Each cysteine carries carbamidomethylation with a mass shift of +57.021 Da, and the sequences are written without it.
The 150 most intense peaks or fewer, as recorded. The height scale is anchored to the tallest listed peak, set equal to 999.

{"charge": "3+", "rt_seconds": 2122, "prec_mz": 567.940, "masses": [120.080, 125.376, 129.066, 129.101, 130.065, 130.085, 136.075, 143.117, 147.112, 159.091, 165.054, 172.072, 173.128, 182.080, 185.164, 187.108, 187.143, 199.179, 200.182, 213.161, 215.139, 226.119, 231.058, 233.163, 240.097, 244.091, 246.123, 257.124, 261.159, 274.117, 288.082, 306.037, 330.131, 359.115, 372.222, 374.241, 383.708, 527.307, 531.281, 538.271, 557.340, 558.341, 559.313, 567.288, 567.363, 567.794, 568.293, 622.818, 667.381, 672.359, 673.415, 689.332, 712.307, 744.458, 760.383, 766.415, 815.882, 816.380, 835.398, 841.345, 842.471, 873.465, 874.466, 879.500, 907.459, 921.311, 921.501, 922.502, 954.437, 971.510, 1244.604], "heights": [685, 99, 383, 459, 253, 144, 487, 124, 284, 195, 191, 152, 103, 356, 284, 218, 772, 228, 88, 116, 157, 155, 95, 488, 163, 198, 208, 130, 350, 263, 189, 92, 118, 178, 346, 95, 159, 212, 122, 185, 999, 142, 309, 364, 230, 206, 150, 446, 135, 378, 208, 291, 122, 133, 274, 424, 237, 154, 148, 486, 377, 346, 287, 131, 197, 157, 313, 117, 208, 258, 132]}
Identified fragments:
* 147.112 = y1
* 557.340 = y5
* 672.359 = y6
* 842.471 = y8
* 971.510 = y9
* 1244.604 = y11
* 622.818 = y11²⁺
* 815.882 = y15²⁺
* 129.066 = b2
* 244.091 = b3
* 359.115 = b4
* 129.101 = y1-H2O
* 130.085 = y1-NH3
* 372.222 = y3-NH3
* 288.082 = internal-GDD
* 159.091 = immonium W
* 558.341 = y5+i
* 816.380 = y15²⁺+i
Proposed peptide: AGDDVSWEGLDPANKK, secure
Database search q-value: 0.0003; Organism: Caenorhabditis elegans; Measured neutral mass: 1700.798 Da; Order taken from the database: S6-W7, G9-L10, P12-K15

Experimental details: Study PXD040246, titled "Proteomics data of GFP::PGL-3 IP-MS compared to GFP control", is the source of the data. The material is from Caenorhabditis elegans. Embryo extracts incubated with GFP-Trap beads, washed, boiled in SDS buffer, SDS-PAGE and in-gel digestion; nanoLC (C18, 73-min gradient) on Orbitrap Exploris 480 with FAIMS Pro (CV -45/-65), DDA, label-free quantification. The sample: material: embryos; treatment: heat stress (26 °C); extract: GFP-Trap immunoprecipitation. The sample was digested using trypsin. Which instrument and fragmentation? Orbitrap Exploris 480 and HCD.